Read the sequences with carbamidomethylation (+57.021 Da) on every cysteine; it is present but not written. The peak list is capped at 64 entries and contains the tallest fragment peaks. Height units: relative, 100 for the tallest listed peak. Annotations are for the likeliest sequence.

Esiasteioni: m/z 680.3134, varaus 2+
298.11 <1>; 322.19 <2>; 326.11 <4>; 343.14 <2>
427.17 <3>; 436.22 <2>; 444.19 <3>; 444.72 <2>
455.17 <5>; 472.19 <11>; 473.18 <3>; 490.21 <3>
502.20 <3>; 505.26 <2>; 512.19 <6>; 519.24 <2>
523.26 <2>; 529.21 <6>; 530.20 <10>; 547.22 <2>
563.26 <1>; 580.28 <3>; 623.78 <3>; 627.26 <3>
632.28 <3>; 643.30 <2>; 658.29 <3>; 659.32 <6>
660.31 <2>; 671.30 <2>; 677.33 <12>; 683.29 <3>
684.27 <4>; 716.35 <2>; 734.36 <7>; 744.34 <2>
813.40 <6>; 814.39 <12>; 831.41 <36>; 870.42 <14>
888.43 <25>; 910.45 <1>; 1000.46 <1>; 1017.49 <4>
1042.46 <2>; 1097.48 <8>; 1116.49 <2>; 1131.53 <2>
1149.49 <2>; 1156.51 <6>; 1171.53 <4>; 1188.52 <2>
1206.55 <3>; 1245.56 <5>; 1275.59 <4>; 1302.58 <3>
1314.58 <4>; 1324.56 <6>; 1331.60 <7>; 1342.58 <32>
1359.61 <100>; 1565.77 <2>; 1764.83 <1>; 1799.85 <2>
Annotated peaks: none made
Possible peptides: no peptide assigned
Neutral mass: 1358.612 Da

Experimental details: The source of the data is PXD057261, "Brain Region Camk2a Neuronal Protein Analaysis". Sample from Mus musculus. Recorded for this sample: extract: BONCAT-labelled protein enrichment (DBCO beads). Protein digestion was performed with trypsin. Analysis was carried out on timsTOF Pro.